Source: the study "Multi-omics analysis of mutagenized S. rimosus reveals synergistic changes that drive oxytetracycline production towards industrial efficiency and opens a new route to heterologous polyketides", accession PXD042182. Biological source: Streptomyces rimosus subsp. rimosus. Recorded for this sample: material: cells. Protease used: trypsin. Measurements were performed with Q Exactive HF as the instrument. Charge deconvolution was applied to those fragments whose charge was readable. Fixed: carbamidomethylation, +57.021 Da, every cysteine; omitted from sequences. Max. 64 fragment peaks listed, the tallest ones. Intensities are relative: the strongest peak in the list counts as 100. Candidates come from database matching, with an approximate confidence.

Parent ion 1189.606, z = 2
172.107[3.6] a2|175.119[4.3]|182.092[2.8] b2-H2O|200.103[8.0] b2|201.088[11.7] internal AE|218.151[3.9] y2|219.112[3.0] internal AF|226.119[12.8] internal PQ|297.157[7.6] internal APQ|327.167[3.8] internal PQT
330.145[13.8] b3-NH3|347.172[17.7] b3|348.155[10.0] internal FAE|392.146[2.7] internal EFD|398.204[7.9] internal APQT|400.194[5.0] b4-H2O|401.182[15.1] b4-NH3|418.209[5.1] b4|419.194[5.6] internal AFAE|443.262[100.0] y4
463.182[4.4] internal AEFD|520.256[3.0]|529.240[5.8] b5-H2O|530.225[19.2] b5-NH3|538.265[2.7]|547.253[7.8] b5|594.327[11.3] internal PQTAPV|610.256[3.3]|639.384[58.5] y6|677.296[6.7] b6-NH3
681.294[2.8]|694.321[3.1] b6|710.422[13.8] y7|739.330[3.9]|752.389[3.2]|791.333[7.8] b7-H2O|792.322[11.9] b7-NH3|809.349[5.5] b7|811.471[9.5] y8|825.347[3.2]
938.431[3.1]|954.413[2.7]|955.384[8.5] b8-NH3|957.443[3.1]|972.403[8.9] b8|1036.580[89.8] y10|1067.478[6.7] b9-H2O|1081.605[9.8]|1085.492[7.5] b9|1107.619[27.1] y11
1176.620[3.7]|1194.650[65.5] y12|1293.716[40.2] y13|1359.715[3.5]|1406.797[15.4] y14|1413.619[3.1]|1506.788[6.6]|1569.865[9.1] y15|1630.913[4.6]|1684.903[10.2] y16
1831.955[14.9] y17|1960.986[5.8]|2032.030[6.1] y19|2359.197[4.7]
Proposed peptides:
1) QAFAEFDYLVSAPQTAPVPQAK (0.99)
Molecular formula: C110H164N26O33; Cleavages seen: 16 of 21; From protein: D,D-dipeptide-binding periplasmic protein DdpA (ddpA1, A0ABY3YYQ5); Location: 199-220; Neutral mass: 2377.197 Da